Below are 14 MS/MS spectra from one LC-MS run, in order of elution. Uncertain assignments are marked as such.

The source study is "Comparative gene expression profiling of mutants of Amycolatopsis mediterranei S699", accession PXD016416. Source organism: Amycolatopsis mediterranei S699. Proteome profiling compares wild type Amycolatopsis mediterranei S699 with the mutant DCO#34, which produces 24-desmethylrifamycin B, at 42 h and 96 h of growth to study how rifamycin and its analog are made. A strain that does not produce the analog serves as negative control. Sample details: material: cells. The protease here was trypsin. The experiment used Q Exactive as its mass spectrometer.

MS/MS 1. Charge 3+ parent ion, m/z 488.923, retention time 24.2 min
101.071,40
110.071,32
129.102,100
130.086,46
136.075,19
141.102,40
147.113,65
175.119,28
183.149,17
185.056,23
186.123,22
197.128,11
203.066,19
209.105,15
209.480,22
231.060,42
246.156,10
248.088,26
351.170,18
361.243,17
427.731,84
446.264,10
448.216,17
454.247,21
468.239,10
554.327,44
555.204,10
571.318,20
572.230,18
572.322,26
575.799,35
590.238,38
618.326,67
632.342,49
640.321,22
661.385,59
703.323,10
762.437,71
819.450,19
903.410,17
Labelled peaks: 147.113 = y1 +K; 361.243 = y3 +TL; 661.385 = y6 +GKD; 762.437 = y7 +T; 640.321 = y12++; 186.123 = b1 +(+57.02)-K; 590.238 = b5; 703.323 = b6 +I; 129.102 = y1-H2O; 130.086 = y1-NH3; 572.230 = b5-H2O
Peptide call: (+57.02)-KDDSSITGKDTLK (0.75) / K(+57.02)DDSSITGKDTLK (0.15)

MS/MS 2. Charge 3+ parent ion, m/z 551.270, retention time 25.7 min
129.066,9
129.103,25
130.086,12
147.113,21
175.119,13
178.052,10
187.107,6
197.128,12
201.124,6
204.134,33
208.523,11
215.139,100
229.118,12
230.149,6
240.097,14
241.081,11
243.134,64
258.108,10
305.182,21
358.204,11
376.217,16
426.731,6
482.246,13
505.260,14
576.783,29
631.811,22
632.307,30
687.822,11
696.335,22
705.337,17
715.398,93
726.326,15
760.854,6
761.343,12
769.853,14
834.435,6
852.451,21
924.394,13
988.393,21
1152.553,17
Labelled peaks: 147.113 = y1 +K; 204.134 = y2 +G; 305.182 = y3 +T; 376.217 = y4 +A; 505.260 = y5 +E; 715.398 = y7 +PI; 358.204 = y7++; 852.451 = y8 +H; 426.731 = y8++; 1152.553 = y11 +GN(+0.98)Q; 576.783 = y11++; 705.337 = y13++ +EQ; 769.853 = y14++ +E; 243.134 = b2 +LE; 129.103 = y1-H2O; 130.086 = y1-NH3; 187.107 = y2-NH3; 834.435 = y8-H2O; 482.246 = y9-NH3++; 631.811 = y12-H2O++; 632.307 = y12-NH3++; 696.335 = y13-H2O++; 760.854 = y14-H2O++; 761.343 = y14-NH3++; 215.139 = a2; 240.097 = internal EQ-H2O; 258.108 = internal EQ
Peptide call: LEEQGN(+0.98)QHPIEATGK (0.80) / LEEQGNQ(+0.98)HPIEATGK (0.15)

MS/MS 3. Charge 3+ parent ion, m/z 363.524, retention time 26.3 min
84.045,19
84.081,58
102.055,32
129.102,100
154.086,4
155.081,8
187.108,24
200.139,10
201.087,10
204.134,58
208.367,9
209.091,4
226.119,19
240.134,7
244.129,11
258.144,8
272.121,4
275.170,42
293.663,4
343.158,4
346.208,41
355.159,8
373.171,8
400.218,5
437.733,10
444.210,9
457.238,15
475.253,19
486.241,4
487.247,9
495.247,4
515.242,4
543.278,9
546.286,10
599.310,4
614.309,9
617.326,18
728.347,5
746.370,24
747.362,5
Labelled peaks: no ion series assigned
Peptide call: unknown

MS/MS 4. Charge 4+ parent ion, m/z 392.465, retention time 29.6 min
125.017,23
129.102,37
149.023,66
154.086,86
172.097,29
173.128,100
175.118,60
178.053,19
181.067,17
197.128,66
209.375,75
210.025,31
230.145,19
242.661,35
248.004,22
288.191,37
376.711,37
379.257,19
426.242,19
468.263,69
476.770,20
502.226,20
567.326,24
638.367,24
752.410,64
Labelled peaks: 175.118 = y1 +R; 468.263 = y3 +H(+57.02)V; 567.326 = y4 +V; 638.367 = y5 +A; 752.410 = y6 +N; 376.711 = y6++; 426.242 = y7++ +V; 476.770 = y8++ +T; 502.226 = b5
Peptide call: NKDGSLTVNAVH(+57.02)VR (0.75)

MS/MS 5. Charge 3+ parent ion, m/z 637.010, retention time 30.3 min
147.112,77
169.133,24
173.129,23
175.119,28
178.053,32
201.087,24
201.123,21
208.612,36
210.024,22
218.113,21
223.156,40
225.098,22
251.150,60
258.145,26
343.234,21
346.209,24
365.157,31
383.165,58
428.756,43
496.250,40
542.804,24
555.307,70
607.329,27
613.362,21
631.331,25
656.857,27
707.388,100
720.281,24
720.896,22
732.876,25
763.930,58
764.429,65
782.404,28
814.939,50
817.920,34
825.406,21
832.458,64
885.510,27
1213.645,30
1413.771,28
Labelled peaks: 147.112 = y1 +K; 346.209 = y3 +AQ; 613.362 = y6 +PAV; 428.756 = y8++ +SR; 542.804 = y10++ +VE; 1213.645 = y11 +E; 607.329 = y11++; 656.857 = y12++ +V; 1413.771 = y13 +T; 707.388 = y13++; 763.930 = y14++ +I; 832.458 = y15++ +H; 555.307 = y15+++; 383.165 = b3 +(+57.02)-TSH; 496.250 = b4 +I; 825.406 = b7 +TVE; 732.876 = b13++; 782.404 = b14++ +V; 817.920 = b15++ +A; 258.145 = y2-NH3; 365.157 = b3-H2O; 218.113 = a2; 631.331 = precursor-NH3+++; 173.129 = internal TV-CO; 201.123 = internal TV; 223.156 = internal HI-CO; 225.098 = internal SH; 251.150 = internal HI; 764.429 = y14++ M+1
Peptide call: (+57.02)-TSHITVEVESRPAVAQK (0.55) / TSH(+57.02)ITVEVESRPAVAQK (0.10)

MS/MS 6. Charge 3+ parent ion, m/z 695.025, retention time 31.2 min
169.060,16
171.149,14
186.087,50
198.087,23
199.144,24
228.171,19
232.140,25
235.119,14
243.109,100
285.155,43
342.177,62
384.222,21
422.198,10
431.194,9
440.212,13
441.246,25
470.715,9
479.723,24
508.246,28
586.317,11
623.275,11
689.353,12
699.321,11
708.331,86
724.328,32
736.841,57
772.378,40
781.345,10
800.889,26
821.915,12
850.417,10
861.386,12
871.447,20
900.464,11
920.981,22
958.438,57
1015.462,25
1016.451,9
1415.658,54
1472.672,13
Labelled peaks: 232.140 = y2 +GR; 508.246 = y4 +FE; 623.275 = y5 +D; 724.328 = y6 +T; 861.386 = y7 +H; 431.194 = y7++; 958.438 = y8 +P; 479.723 = y8++; 1415.658 = y13; 708.331 = y13++; 772.378 = y14++ +K; 821.915 = y15++ +V; 871.447 = y16++ +V; 920.981 = y17++ +V; 243.109 = b2 +(+57.02)-GQ; 342.177 = b3 +V; 441.246 = b4 +V; 470.715 = y8-H2O++; 699.321 = y13-H2O++; 689.353 = precursor-NH3+++; 171.149 = internal VV-CO; 199.144 = internal VV; 228.171 = internal VK; 235.119 = internal PH; 384.222 = internal KPGT
Peptide call: (+57.02)-GQVVVKPGTTTPHTDFEGR (0.70)

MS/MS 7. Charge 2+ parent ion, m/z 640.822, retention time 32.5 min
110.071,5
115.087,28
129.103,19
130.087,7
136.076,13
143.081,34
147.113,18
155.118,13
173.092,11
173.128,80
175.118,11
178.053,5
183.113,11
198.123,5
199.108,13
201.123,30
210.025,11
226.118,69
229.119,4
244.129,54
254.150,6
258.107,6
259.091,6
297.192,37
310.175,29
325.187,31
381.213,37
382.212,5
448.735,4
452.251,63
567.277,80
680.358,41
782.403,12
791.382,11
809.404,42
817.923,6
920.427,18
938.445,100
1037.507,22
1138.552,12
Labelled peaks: 147.113 = y1 +K; 310.175 = y2 +Y; 381.213 = y3 +A; 452.251 = y4 +A; 567.277 = y5 +N(+0.98); 680.358 = y6 +I; 809.404 = y7 +E; 938.445 = y8 +E; 1037.507 = y9 +V; 1138.552 = y10 +T; 143.081 = b2 +AA; 244.129 = b3 +T; 129.103 = y1-H2O; 130.087 = y1-NH3; 920.427 = y8-H2O; 226.118 = b3-H2O; 325.187 = b4-H2O; 115.087 = a2; 173.092 = internal AT; 173.128 = internal TV-CO; 183.113 = internal TV-H2O; 201.123 = internal TV; 229.119 = internal VE; 258.107 = internal N(+0.98)AA; 259.091 = internal EE; 136.076 = immonium Y
Peptide call: AATVEEIN(+0.98)AAYK (0.99)

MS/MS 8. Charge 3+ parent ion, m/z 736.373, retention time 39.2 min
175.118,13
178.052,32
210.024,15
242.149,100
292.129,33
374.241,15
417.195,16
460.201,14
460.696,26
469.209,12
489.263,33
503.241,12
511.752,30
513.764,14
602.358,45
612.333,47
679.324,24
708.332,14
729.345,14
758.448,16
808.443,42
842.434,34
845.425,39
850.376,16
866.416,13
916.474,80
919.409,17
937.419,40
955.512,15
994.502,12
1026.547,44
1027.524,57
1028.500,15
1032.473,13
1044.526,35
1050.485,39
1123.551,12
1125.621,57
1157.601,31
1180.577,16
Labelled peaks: 374.241 = y3 +QVK; 489.263 = y4 +D; 602.358 = y5 +L; 845.425 = y7 +DQ; 916.474 = y8 +A; 1044.526 = y9 +Q; 1157.601 = y10 +L; 679.324 = b6; 850.376 = b8 +GN; 937.419 = b9 +S; 469.209 = b9++; 1050.485 = b10 +L; 1027.524 = y9-NH3; 513.764 = y9-H2O++; 919.409 = b9-H2O; 460.201 = b9-H2O++; 460.696 = b9-NH3++; 1032.473 = b10-H2O; 242.149 = internal LQ
Peptide call: AQGH(+57.02)EVGNSLLQADQLDQVK (0.40) / AQGHE(+57.02)VGNSLLQADQLDQVK (0.25) / (+57.02)-AQGHEVGNSLLQADQLDQVK (0.05)

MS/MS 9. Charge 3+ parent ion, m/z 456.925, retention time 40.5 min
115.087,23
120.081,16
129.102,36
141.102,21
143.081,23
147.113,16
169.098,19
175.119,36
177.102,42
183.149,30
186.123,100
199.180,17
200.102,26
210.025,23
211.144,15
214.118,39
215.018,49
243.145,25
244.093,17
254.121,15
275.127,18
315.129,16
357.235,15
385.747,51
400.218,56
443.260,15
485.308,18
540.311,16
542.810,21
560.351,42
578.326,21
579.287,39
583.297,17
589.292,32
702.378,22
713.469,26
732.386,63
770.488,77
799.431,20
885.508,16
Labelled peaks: 175.119 = y1 +R; 560.351 = y4 +SLK(+57.02); 770.488 = y6 +PI; 385.747 = y6++; 885.508 = y7 +D; 443.260 = y7++; 542.810 = y10++ +AGA; 578.326 = y11++ +A; 214.118 = b2 +NV; 186.123 = a2; 200.102 = internal AAG; 244.093 = internal GAD; 315.129 = internal AGAD
Peptide call: NVAAGADPISLK(+57.02)R (0.70)

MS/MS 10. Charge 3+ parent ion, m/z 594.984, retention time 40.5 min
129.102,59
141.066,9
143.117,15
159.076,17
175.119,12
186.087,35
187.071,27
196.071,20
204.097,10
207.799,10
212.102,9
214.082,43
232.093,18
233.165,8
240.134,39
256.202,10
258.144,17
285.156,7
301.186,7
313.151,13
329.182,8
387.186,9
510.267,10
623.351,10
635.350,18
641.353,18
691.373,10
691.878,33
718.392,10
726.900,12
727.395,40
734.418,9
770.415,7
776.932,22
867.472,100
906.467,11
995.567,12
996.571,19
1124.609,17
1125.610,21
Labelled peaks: 175.119 = y1 +R; 510.267 = y4 +TAY; 623.351 = y5 +L; 770.415 = y6 +F; 867.472 = y7 +P; 995.567 = y8 +K; 1124.609 = y9 +E; 691.373 = y12++ +TGV; 726.900 = y13++ +A; 232.093 = b2 +(+57.02)-SS; 214.082 = b2-H2O; 313.151 = b3-H2O; 204.097 = a2; 240.134 = internal SVA-H2O; 258.144 = internal SVA; 329.182 = internal VATG; 387.186 = internal TGVE; 1125.610 = y9 M+1
Peptide call: (+57.02)-SSVATGVEKPFLTAYR (0.75)

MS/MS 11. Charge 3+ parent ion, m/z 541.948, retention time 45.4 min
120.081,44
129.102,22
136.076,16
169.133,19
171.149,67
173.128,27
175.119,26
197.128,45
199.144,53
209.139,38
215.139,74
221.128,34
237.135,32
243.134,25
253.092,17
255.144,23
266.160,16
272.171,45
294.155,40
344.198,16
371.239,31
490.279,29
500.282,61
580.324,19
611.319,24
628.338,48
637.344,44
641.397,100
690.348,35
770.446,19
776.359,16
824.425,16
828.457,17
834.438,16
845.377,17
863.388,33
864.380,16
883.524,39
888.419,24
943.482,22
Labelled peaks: no ion series assigned
Peptide call: none found

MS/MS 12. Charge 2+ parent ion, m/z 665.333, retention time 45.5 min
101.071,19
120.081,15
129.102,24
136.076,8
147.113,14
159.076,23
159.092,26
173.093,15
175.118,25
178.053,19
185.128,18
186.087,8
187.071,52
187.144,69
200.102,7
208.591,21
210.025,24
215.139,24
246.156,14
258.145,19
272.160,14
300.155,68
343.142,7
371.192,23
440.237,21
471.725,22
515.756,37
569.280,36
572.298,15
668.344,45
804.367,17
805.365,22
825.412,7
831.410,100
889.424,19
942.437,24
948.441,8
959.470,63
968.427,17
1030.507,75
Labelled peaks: 175.118 = y1 +R; 246.156 = y2 +A; 440.237 = y3 +H(+57.02); 569.280 = y4 +E; 668.344 = y5 +V; 831.410 = y6 +Y; 959.470 = y7 +Q; 1030.507 = y8 +A; 515.756 = y8++; 572.298 = y9++ +L; 187.071 = b2 +DA; 300.155 = b3 +L; 371.192 = b4 +A; 942.437 = y7-NH3; 471.725 = y7-NH3++; 159.076 = a2; 272.160 = a3; 185.128 = internal AL; 200.102 = internal AQ; 101.071 = immonium Q; 136.076 = immonium Y
Peptide call: DALAQYVEH(+57.02)AR (0.75)

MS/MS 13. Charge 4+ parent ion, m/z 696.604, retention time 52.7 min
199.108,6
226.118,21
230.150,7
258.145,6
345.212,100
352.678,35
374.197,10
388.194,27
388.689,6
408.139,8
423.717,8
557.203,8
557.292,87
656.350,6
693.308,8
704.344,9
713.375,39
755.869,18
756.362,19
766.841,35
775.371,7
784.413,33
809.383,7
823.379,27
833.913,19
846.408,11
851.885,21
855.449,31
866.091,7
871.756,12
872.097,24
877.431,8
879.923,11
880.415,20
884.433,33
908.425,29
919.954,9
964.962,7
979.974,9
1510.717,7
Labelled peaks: 345.212 = y3 +PTK; 557.292 = y5 +PD; 656.350 = y6 +V; 713.375 = y7 +G; 784.413 = y8 +A; 855.449 = y9 +A; 1510.717 = y14; 755.869 = y14++; 833.913 = y16++ +GV; 884.433 = y17++ +T; 919.954 = y18++ +A; 871.756 = y26+++; 851.885 = b17++; 908.425 = b18++ +L; 964.962 = b19++ +L; 230.150 = y2-H2O; 199.108 = internal PT; 226.118 = internal PQ; 258.145 = internal TGV; 872.097 = y26+++ M+1
Peptide call: GLPQGHGLNAATGVYEDLLAAGVPDPTK and a sodium ion in place of a proton (+21.982 Da), position not fixed by the fragments (0.40)

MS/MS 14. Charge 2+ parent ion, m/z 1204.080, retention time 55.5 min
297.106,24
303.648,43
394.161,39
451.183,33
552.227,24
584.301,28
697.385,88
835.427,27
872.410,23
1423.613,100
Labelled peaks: 297.106 = y2 +YD; 394.161 = y3 +P; 451.183 = y4 +G; 552.227 = y5 +T; 1423.613 = y14; 584.301 = b7; 697.385 = b8 +I
Peptide call: AAAVAAEISSIPGVTSSEDVTGPYD (0.90)